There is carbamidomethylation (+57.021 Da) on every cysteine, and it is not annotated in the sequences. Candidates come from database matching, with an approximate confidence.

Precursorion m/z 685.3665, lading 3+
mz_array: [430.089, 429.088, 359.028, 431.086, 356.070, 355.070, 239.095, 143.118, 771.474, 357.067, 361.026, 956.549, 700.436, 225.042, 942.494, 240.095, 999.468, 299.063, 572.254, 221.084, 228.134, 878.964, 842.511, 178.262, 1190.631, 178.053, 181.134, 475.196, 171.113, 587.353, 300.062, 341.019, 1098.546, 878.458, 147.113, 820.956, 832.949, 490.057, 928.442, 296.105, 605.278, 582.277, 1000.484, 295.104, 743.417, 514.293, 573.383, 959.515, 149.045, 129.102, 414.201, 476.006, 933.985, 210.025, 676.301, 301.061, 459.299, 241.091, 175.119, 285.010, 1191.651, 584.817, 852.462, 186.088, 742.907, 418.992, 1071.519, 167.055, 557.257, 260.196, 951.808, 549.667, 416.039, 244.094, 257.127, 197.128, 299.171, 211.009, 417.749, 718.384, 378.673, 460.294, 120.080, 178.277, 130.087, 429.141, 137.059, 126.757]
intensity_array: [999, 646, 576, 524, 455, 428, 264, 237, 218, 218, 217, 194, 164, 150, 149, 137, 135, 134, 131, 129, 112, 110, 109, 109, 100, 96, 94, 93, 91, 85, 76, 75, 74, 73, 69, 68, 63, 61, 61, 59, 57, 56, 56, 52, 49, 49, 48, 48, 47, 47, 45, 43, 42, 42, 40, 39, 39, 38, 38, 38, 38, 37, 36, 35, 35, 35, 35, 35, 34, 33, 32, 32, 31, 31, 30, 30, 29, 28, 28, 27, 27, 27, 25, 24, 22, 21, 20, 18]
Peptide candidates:
1) GLGADGVDKDAVNAAIQQAIK: very high
Calculated mass: 2053.0804 Da | Explained intensity: 24% | Bonds covered: 15 of 20 | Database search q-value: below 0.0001 | Measured neutral mass: 2053.078 Da | Order taken from the database: G1-L2, G6-V7, D8-D10, Q18-A19
Peak annotations:
  129.10 y1-H2O
  130.09 y1-NH3
  143.12 a2
  147.11 y1
  171.11 b2
  228.13 b3
  244.09 int(GAD)
  257.13 int(NAA)
  260.20 y2
  299.17 b4
  414.20 b5
  459.30 y4
  587.35 y5
  700.44 y6
  742.91 y14 2+
  771.47 y7
  820.96 y16 2+
  842.51 y8
  878.46 y17 2+
  878.96 y17 2+ M+1
  928.44 b10
  933.99 y19-NH3 2+
  942.49 y19 2+
  956.55 y9
  999.47 b11
  1098.55 b12

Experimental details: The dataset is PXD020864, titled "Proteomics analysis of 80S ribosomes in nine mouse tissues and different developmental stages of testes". Material from Mus musculus was analysed. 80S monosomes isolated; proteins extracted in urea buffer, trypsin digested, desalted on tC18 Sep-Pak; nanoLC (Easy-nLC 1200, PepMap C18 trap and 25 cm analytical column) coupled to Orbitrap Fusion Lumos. Proteins were proteolysed with trypsin. Fragmentation was carried out by HCD, with Orbitrap Fusion Lumos as the instrument.